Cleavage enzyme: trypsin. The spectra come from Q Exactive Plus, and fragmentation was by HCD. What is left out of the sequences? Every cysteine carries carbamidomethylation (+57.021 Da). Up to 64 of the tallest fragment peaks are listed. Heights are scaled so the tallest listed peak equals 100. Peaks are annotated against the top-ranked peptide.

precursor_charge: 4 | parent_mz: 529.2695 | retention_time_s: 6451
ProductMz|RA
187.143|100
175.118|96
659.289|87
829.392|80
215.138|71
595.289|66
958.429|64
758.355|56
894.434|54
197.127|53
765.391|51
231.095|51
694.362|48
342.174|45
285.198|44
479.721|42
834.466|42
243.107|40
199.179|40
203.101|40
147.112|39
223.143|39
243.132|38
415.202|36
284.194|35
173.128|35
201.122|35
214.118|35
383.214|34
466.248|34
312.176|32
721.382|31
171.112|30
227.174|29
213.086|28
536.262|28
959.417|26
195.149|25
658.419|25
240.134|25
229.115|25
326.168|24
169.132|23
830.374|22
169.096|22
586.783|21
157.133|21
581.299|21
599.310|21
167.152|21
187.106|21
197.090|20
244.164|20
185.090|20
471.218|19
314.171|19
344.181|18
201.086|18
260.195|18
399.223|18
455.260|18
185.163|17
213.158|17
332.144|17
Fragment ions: y1 175.12 | y2 312.18 | y3 383.21 | y5 659.29 | y6 758.36 | y7 829.39 | y7++ 415.20 | y8 958.43 | y8++ 479.72 | y9++ 536.26 | y10++ 586.78 | b2 214.12 | b3 342.17 | b4 455.26 | b6 599.31 | y4-CH4SO 466.25 | y5-CH4SO 595.29 | y6-CH4SO 694.36 | y7-CH4SO 765.39 | y8-CH4SO 894.43 | b2-NH3 197.09 | b6-H2O 581.30 | int(LEA) 314.17 | int(LTE-H2O) 326.17 | int(TET) 332.14 | int(LTE) 344.18
Sequence: VNQIGSLTETLEAVEM[Oxidation]AHR (prob. 99%)
Elemental formula: C88H148N26O32S
Calculated mass: 2113.0474 Da
Matched intensity: 47%
Backbone bonds with an ion: 13 of 18
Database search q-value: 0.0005
Observed mass: 2113.049 Da